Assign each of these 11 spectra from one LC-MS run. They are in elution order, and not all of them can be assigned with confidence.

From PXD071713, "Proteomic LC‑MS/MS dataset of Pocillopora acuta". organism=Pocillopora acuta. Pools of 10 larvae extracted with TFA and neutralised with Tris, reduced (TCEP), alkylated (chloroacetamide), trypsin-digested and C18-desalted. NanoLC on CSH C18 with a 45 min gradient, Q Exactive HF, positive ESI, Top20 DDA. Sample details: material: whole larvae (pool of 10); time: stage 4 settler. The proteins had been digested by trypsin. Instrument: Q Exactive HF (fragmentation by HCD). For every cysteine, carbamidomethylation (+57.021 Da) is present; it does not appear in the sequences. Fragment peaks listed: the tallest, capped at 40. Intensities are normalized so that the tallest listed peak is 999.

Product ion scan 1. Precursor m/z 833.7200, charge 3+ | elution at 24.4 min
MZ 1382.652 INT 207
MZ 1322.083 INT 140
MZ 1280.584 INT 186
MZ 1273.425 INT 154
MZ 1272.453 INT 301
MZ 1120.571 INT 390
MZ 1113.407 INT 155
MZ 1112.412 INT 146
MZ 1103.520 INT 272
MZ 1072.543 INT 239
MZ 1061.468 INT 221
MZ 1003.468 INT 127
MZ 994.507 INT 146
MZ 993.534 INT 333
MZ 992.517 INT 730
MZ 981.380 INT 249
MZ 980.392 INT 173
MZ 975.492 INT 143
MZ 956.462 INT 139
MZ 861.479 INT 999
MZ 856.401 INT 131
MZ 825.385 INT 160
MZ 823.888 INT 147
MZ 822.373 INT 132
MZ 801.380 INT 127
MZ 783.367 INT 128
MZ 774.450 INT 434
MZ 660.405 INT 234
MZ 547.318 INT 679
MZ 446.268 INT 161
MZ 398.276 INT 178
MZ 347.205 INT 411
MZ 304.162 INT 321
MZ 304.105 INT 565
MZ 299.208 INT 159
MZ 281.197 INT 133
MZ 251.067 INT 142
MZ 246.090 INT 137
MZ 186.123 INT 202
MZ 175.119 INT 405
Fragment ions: y1 = 175.119; y3 = 347.205; y4 = 446.268; y5 = 547.318; y6 = 660.405; y7 = 774.450; y8 = 861.479; y9 = 992.517; y10 = 1120.571; y11 = 1280.584; b2 = 186.123; b3 = 299.208; b4 = 398.276; b9 = 956.462; b10 = 1103.520; y9-NH3 = 975.492; b3-H2O = 281.197; b8-NH3 = 825.385
Interpretation: GKLVEAEDNM[+15.9949]NCQMSNITVTAR selected as M+2, 90% or GKLVEAEDNM[+15.9949]N[+0.9840]CQMSNITVTAR selected as M+1, 5%
Modified residues: oxidation on M10

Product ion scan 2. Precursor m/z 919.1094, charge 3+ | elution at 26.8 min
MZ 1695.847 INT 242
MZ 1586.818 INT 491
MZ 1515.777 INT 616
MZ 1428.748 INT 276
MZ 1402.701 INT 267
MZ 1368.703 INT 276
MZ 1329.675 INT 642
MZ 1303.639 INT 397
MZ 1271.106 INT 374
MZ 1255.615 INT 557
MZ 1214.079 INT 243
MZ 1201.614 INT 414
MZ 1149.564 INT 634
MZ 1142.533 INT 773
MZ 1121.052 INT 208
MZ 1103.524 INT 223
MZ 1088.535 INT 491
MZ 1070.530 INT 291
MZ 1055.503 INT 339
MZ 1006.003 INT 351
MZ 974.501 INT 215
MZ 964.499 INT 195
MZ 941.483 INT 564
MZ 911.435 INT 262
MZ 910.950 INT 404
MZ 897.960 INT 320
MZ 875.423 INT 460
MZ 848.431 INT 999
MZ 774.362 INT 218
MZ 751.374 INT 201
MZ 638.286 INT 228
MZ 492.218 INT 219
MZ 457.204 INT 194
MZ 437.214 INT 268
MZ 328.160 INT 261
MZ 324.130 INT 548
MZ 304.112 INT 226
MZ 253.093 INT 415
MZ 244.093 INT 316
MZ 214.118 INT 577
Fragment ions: y9 = 1055.503; y10 = 1142.533; y11 = 1255.615; y12 = 1368.703; y16 = 1695.847; y16^2+ = 848.431; y17^2+ = 897.960; y18^2+ = 941.483; y19^2+ = 1006.003; y20^2+ = 1070.530; y21^2+ = 1121.052; y22^2+ = 1149.564; y23^2+ = 1214.079; y24^2+ = 1271.106; b2 = 214.118; b3 = 328.160; b4 = 457.204; internal NE = 244.093
Interpretation: NVNEGTEESVGAAQIISHPQYNSPGR selected as M+1, 99%
Modified residues: none

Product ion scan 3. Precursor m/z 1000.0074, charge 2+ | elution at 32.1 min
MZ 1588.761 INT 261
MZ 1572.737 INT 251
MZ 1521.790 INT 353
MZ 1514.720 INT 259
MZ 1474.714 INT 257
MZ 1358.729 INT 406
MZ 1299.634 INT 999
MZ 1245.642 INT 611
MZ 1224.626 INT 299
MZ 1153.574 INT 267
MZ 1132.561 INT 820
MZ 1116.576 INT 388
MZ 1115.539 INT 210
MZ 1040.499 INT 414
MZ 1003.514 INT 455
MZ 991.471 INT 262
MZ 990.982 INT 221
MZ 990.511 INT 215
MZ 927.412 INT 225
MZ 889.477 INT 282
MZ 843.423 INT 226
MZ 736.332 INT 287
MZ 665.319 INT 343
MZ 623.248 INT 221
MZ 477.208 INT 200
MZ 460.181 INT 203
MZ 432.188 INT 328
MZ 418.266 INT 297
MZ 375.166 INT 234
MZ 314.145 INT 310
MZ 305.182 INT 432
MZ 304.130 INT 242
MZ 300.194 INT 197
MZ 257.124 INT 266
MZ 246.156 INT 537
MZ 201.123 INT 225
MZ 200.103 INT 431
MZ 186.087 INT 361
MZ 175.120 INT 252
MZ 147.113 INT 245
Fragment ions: y1 = 147.113; y3 = 305.182; y4 = 418.266; y9 = 889.477; y10 = 1003.514; y11 = 1132.561; y12 = 1245.642; y13 = 1358.729; y14 = 1521.790; b2 = 186.087; b3 = 257.124; b4 = 314.145; b5 = 477.208; y11-NH3 = 1115.539; b5-NH3 = 460.181; b6-NH3 = 623.248; b7-NH3 = 736.332; prec-NH3^2+ = 990.982; internal AAG = 200.103
Interpretation: NAAGYYLIENSNGNVIGTK selected as M+1, 99%
Modified residues: none

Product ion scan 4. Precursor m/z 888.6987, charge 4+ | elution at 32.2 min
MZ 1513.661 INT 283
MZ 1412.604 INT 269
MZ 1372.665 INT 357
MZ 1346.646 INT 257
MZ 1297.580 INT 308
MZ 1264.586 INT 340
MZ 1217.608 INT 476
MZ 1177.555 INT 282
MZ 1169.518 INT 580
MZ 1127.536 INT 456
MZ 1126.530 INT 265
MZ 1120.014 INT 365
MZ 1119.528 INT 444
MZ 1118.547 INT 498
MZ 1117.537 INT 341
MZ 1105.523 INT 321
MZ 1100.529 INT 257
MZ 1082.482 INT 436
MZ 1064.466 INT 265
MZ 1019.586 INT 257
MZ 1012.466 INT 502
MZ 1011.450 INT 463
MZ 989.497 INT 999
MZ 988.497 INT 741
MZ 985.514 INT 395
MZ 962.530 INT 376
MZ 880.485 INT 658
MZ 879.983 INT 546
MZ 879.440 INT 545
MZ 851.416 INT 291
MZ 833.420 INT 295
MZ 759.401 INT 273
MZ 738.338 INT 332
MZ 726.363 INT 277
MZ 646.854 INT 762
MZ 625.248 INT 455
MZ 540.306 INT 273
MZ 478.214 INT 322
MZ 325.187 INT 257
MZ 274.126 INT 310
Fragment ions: y4 = 478.214; y5 = 625.248; y6 = 738.338; y7 = 851.416; y8 = 1011.450; y9 = 1082.482; y10 = 1169.518; y12 = 1297.580; y13 = 1412.604; y14 = 1513.661; b16^3+ = 540.306; b19^2+ = 962.530; y7-H2O = 833.420; y9-H2O = 1064.466; y10-CH4SO = 1105.523; b18-H2O^2+ = 879.983; b18-NH3^2+ = 880.485
Interpretation: LKPAFVKPHGSVTAANASFLTDGASACLIM[+15.9949]SEDK selected as M+2, 90%
Modified residues: oxidation on M30

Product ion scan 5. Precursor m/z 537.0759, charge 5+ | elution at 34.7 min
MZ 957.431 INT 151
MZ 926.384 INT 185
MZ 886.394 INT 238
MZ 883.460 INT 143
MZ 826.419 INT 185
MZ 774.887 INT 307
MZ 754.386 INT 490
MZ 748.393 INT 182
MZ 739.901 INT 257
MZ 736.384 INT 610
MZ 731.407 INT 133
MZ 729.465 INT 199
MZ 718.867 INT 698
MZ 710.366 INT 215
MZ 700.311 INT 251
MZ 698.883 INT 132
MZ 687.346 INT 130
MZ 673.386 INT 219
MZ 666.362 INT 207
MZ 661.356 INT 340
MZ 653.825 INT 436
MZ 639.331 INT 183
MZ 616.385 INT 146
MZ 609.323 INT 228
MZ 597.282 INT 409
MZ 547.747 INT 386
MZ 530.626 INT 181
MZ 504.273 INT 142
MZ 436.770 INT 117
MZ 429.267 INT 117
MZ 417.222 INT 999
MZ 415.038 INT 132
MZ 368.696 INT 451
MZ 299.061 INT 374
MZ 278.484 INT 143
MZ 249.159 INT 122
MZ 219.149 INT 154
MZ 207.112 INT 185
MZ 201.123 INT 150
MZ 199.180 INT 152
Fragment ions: y6 = 639.331; y7 = 736.384; y7^2+ = 368.696; y8^2+ = 417.222; y8^3+ = 278.484; b8 = 957.431; b9^2+ = 547.747; b10^2+ = 597.282; b11^2+ = 653.825; b12^2+ = 710.366; b13^2+ = 774.887; a2 = 207.112
Interpretation: YAHLDEDLHVLIEVEAPPGQAHAR selected as M+1, 90%
Modified residues: none

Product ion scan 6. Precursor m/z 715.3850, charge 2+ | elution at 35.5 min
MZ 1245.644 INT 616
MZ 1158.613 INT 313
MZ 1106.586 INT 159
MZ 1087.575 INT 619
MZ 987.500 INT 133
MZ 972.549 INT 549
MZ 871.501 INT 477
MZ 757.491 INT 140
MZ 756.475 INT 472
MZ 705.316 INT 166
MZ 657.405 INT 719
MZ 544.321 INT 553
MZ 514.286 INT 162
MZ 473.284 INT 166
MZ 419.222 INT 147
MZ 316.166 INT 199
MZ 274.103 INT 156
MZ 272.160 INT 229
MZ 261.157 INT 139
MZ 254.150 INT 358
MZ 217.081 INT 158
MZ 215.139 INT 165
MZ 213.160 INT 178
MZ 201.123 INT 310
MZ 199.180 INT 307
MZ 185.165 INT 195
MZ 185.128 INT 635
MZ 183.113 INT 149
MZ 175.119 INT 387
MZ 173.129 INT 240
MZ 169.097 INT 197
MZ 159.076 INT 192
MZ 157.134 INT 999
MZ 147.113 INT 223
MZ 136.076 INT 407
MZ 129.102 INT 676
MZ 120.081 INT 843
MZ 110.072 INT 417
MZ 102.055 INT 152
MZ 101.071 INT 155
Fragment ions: none
Interpretation: not identified

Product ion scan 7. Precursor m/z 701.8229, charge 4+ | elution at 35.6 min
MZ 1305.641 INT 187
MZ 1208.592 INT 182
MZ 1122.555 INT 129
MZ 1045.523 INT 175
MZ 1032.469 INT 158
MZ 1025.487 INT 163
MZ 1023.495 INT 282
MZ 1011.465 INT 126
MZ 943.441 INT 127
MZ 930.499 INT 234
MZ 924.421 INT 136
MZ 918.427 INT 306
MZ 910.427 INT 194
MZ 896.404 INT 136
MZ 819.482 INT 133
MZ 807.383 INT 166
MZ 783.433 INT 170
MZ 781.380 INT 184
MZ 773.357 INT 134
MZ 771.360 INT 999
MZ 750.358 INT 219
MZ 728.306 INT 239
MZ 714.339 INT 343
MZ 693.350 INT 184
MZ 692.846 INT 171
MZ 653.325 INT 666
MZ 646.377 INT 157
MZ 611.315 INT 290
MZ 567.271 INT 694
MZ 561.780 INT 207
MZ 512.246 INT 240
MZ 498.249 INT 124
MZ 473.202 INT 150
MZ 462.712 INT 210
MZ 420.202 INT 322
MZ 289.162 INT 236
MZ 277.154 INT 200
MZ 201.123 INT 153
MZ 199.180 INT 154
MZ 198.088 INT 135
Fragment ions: y3 = 289.162; y4 = 420.202; y5 = 567.271; y6 = 714.339; y7 = 771.360; y8 = 918.427; y9 = 1032.469; b9 = 924.421; b9^2+ = 462.712; b10^2+ = 512.246; b11 = 1122.555; b11^2+ = 561.780; b12^2+ = 611.315; b13^2+ = 692.846; b14^2+ = 750.358; b15^2+ = 807.383; b18^2+ = 943.441; b3-H2O = 198.088; internal NKDD = 473.202; b13^2+ 13C = 693.350
Interpretation: GSAVNKDDHVVVYDNTGNFGFFMGGR selected as M+1, 70% or GSAVNKDDHVVVYDNTGN[+0.9840]FGFFMGGR, 20% or GSAVNKDDHVVVYDN[+0.9840]TGNFGFFMGGR, 10%

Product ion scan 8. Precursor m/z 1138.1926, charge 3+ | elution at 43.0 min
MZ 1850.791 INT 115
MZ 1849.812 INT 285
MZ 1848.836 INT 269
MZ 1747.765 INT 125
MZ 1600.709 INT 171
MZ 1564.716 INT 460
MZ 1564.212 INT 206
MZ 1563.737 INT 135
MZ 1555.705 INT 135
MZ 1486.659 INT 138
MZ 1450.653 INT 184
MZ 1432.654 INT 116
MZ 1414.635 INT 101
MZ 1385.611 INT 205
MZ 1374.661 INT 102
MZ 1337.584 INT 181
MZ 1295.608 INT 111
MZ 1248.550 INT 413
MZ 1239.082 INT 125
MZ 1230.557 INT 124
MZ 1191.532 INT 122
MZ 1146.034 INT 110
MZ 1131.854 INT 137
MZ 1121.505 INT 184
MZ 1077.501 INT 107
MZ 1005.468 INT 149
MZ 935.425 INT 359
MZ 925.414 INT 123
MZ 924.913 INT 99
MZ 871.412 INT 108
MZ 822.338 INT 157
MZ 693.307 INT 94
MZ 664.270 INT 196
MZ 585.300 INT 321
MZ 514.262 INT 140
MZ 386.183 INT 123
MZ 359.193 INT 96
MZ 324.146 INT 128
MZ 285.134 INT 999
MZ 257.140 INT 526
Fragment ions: y4 = 514.262; y5 = 585.300; y9 = 1005.468; y11 = 1191.532; y12 = 1248.550; y13 = 1385.611; y13^2+ = 693.307; y14 = 1486.659; y15 = 1600.709; y16 = 1747.765; y17 = 1848.836; y17^2+ = 924.913; y21^2+ = 1146.034; y22^2+ = 1239.082; y23^2+ = 1295.608; y25^2+ = 1374.661; y28^2+ = 1564.212; b2 = 285.134; b3 = 386.183; b5 = 664.270; b7 = 822.338; b8 = 935.425; b9 = 1121.505; b11 = 1337.584; b12 = 1450.653; b13 = 1563.737; y3-H2O = 359.193; y12-H2O = 1230.557; y28-NH3^2+ = 1555.705; b12-H2O = 1432.654; a2 = 257.140; prec-H2O^3+ = 1131.854; y17^2+ 13C = 925.414; y28^2+ 13C = 1564.716
Interpretation: HFTYDSALWTDLITFNTHGGETGFDAHETK selected as M+1, 99%
Modified residues: none

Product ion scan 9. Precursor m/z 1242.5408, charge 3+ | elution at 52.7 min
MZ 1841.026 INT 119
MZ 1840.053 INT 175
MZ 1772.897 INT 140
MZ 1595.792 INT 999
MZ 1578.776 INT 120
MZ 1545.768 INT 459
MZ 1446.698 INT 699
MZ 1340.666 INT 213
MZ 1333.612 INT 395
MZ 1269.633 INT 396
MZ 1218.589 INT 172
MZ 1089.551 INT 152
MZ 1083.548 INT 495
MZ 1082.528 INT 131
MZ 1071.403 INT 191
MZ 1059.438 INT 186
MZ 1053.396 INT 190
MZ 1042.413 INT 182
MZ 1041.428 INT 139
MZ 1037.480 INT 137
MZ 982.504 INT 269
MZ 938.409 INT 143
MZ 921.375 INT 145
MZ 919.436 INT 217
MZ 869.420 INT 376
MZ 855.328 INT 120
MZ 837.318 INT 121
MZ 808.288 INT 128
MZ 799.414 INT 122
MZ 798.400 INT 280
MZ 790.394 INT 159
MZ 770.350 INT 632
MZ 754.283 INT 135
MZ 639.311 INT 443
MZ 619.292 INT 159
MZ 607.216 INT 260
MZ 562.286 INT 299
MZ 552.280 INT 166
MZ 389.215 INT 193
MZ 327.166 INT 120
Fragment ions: y3 = 389.215; y4 = 552.280; y5 = 639.311; y6 = 770.350; y7 = 869.420; y8 = 982.504; y9 = 1083.548; y10 = 1269.633; y11 = 1340.666; y14 = 1595.792; y14^2+ = 798.400; y23^2+ = 1333.612; b9 = 1059.438; y14-NH3 = 1578.776; b9-H2O = 1041.428; b9-NH3 = 1042.413; internal PGTA = 327.166; internal PAYCD = 607.216; internal PAYCDF = 754.283
Interpretation: LFDDYGNSFPAYCDFTSEPGTAWTLVMSYNQK selected as M+1, 80% or LFDDYGN[+0.9840]SFPAYCDFTSEPGTAWTLVMSYNQK, 10%

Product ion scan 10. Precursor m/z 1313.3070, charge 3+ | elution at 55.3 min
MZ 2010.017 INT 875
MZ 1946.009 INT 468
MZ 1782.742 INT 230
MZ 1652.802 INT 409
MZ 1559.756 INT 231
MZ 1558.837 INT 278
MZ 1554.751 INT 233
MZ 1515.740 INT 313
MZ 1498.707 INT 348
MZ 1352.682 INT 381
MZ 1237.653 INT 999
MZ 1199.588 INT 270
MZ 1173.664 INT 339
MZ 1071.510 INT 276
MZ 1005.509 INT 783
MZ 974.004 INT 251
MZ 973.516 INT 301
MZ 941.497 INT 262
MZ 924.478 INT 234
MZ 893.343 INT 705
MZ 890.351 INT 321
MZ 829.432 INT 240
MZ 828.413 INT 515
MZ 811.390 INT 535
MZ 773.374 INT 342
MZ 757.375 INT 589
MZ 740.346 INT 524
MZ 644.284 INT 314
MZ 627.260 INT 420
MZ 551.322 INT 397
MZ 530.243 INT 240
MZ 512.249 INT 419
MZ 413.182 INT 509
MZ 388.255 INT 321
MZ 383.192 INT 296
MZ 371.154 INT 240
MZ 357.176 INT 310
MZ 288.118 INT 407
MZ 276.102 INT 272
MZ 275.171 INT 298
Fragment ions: y3 = 275.171; y4 = 388.255; y5 = 551.322; y26^2+ = 1498.707; b3 = 288.118; b5 = 530.243; b6 = 644.284; b7 = 757.375; b8 = 828.413; b9 = 941.497; b11 = 1199.588; b4-H2O = 383.192; b6-NH3 = 627.260; b7-NH3 = 740.346; b8-NH3 = 811.390; b9-NH3 = 924.478; internal LEN = 357.176
Interpretation: ADTLENLALEEIDQSN[+0.9840]SVPFIHYDPDTLMIYLAGK selected as M+1, 60% or ADTLENLALEEIDQ[+0.9840]SNSVPFIHYDPDTLMIYLAGK selected as M+1, 15% or ADTLENLALEEIDQSNSVPFIHYDPDTLMIYLAGK selected as M+2, 15%

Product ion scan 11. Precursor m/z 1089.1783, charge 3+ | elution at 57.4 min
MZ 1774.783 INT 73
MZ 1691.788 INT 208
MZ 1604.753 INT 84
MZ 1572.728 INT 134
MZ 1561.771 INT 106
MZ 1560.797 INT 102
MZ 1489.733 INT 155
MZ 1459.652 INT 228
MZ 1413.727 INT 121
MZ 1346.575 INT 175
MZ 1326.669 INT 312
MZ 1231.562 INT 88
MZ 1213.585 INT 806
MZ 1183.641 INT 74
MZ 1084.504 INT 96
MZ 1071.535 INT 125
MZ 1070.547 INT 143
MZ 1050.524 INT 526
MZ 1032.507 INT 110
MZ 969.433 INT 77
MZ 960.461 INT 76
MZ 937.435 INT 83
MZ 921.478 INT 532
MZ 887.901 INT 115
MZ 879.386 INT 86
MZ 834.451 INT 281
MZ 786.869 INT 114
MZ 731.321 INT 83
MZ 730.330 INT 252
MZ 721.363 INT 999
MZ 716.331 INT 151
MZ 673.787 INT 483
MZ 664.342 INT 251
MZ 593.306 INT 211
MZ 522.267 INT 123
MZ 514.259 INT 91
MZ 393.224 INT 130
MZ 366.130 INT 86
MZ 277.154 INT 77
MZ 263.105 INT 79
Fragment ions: y3 = 393.224; y4 = 522.267; y5 = 593.306; y6 = 664.342; y7 = 721.363; y8 = 834.451; y9 = 921.478; y10 = 1050.524; y11 = 1213.585; y12 = 1326.669; y13 = 1489.733; y14 = 1604.753; y15 = 1691.788; b9 = 937.435; b10 = 1084.504; b12 = 1346.575; b12^2+ = 673.787; b13 = 1459.652; b13^2+ = 730.330; b14 = 1572.728; b14^2+ = 786.869; b16 = 1774.783; b16^2+ = 887.901; b17^2+ = 969.433; y10-H2O = 1032.507; b16-NH3^2+ = 879.386; internal YL = 277.154; internal SDY = 366.130
Interpretation: LAGLENHSDFM[+15.9949]DLLSDYLYESIGAAEFAR selected as M+2, 99%
Modified residues: oxidation on M11